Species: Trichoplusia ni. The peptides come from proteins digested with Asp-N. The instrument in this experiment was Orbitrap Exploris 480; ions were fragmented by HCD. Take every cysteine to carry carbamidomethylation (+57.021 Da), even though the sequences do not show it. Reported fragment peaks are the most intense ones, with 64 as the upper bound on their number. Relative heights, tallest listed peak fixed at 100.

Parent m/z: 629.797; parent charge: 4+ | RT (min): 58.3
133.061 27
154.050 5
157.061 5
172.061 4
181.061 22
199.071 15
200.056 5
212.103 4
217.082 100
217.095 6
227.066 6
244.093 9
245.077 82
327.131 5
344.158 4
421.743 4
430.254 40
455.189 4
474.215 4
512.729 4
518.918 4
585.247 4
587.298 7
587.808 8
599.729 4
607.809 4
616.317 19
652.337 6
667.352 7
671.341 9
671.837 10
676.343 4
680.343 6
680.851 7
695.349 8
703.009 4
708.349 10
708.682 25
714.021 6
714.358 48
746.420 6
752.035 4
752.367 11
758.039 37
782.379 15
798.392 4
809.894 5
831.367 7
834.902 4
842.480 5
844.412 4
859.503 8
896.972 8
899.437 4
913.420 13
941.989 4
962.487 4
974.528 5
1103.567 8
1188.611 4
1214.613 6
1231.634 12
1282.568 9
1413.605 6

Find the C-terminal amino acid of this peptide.
Asparagine (N)

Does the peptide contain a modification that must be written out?
Modifications to report: none.

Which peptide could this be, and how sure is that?
DEMGERLPNDQGAEDLRIKSEN - 99%

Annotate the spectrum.
133.06: y_1; 212.10: internal PN; 217.08: a_2; 227.07: b_2-H2O; 244.09: y_2-H2O; 245.08: b_2; 327.13: internal PND; 421.74: y_7-NH3 2+; 430.25: y_7 2+; 455.19: internal PNDQ; 474.22: internal MGER; 512.73: b_9-H2O 2+; 587.81: y_10 2+; 607.81: y_11-NH3 2+; 616.32: y_11 2+; 652.34: y_17 3+; 671.34: y_12-H2O 2+; 671.84: y_12-NH3 2+; 680.34: y_12 2+; 680.85: y_12 2+ M+1; 695.35: y_18 3+; 714.36: y_19 3+; 746.42: y_6; 752.37: b_20 3+; 758.04: y_20 3+; 831.37: b_7; 834.90: y_15-NH3 2+; 842.48: y_7-NH3; 859.50: y_7; 974.53: y_8; 1103.57: y_9; 1214.61: y_11-NH3; 1231.63: y_11; 1413.61: b_13

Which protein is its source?
Zinc finger protein chinmo-like isoform X2 (LOC113493138, A0A7E5VEQ0), residues 291 to 312.

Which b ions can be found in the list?
b2, b7, b13 and b20.

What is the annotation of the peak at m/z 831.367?
The ion at m/z 831.367 is b_7, corresponding to the first 7 residues (DEMGERL), charge 1+.